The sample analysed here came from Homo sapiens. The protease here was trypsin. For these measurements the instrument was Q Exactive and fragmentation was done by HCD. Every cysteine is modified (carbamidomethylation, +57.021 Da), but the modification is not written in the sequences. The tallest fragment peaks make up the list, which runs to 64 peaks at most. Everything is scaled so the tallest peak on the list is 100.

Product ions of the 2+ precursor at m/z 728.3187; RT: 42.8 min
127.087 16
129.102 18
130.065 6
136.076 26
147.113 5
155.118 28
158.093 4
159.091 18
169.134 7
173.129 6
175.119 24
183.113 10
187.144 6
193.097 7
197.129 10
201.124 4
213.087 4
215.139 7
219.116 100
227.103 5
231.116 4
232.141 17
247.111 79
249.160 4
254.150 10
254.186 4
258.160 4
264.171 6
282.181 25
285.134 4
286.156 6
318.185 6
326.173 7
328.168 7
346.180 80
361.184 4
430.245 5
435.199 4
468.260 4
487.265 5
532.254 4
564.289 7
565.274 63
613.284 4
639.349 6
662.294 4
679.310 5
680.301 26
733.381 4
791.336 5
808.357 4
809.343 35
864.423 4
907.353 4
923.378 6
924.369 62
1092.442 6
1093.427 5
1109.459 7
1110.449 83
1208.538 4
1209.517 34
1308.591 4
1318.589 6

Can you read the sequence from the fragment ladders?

The precursor ion (m/z 728.3187, charge 2+) has a neutral mass of 1454.623 Da.

Stepping through the y ions from the C-terminus, beginning from water plus a proton (19.018):
y1 175.119: +156.101 = R
y2 232.141: +57.022 = G
y3 361.184: +129.043 = perhaps E
y5 565.274: +204.090 = possibly F + G (order not shown)
y6 680.301: +115.027 = D
y7 809.343: +129.042 = E
y8 924.369: +115.026 = D
y9 1110.449: +186.080 = W
y10 1209.517: +99.068 = V
y11 1308.591: +99.074 = V
MH+ exceeds the last y ion by 147.04, corresponding to M(+15.99)

b series read N-terminus first; origin at a proton (1.007):
b2 247.111: +246.104 = possibly M(+15.99) + V (order not shown)
b3 346.180: +99.069 = V
b4 532.254: +186.074 = W

Result: M[+15.9949]VVWDED[204.090][129.043]GR, incomplete where a mass is shown.

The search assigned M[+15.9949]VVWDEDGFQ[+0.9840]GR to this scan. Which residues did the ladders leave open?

204.090 = GF (calculated 204.090)
129.043 = Q[+0.9840] (calculated 129.043)
Total: 1454.614 Da calculated, 1454.623 Da from the precursor.

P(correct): 99%
Fragment annotation:
175.12,y1+ +R
232.14,y2+ +G
361.18,y3+ +Q[+0.9840]
565.27,y5+ +GF
680.30,y6+ +D
809.34,y7+ +E
924.37,y8+ +D
1110.45,y9+ +W
1209.52,y10+ +V
1308.59,y11+ +V
247.11,b2+ +M[+15.9949]V
346.18,b3+ +V
532.25,b4+ +W
158.09,y1-NH3+
662.29,y6-H2O+
791.34,y7-H2O+
1092.44,y9-H2O+
1093.43,y9-NH3+
183.11,b2-CH4SO+
282.18,b3-CH4SO+
328.17,b3-H2O+
468.26,b4-CH4SO+
219.12,a2+
318.19,a3+
258.16,int VW-CO
286.16,int VW
159.09,imm. W